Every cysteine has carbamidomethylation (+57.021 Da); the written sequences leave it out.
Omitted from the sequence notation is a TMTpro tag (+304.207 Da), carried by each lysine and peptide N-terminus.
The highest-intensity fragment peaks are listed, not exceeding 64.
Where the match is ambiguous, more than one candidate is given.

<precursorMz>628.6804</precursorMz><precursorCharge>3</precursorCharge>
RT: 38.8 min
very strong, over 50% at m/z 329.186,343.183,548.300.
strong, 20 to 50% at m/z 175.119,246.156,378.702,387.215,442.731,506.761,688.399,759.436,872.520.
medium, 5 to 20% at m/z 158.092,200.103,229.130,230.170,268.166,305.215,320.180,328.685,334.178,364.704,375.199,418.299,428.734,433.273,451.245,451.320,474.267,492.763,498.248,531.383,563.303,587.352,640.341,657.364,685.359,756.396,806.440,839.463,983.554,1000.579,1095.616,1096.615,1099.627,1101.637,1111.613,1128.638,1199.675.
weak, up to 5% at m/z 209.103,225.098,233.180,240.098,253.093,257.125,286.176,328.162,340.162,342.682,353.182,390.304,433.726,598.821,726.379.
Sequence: QDHAQQLATIVEAR
Probability: 99%
Modified residues: only the fixed ones; Calculated monoisotopic mass: 1883.0186 Da; Mass error: +0.4 ppm; Matched intensity: 70%; Order not shown by the fragments: none
Assigned peaks: y1-17 (158.09) | y1 (175.12) | internal-AQ (200.10) | internal-HA (209.10) | internal-DH-28 (225.10) | y2-17 (229.13) | y2 (246.16) | internal-DH (253.09) | internal-QQ (257.13) | internal-LAT-18 (268.17) | internal-LAT (286.18) | intact tag (305.22) | internal-AQQ (328.16) | b3-18(2+) (334.18) | b3(2+) (343.18) | y3 (375.20) | b4(2+) (378.70) | b1 (433.27) | b5-18(2+) (433.73) | b5(2+) (442.73) | y4 (474.27) | b6-17(2+) (498.25) | b6(2+) (506.76) | b2 (548.30) | b7(2+) (563.30) | y5 (587.35) | b8(2+) (598.82) | b9-18(2+) (640.34) | a3 (657.36) | b3 (685.36) | y6 (688.40) | y13(2+) (726.38) | b4 (756.40) | y7 (759.44) | y8 (872.52) | y9-17 (983.55) | y9 (1000.58) | y10-17 (1111.61) | y10 (1128.64) | y11 (1199.68)

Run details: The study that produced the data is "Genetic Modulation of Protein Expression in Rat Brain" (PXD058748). This one is from Rattus norvegicus. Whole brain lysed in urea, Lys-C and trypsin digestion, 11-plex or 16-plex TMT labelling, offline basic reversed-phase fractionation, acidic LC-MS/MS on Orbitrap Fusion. Recorded for this sample: material: whole brain. Digestion protease: trypsin. Instrument and fragmentation method: Orbitrap Fusion, HCD.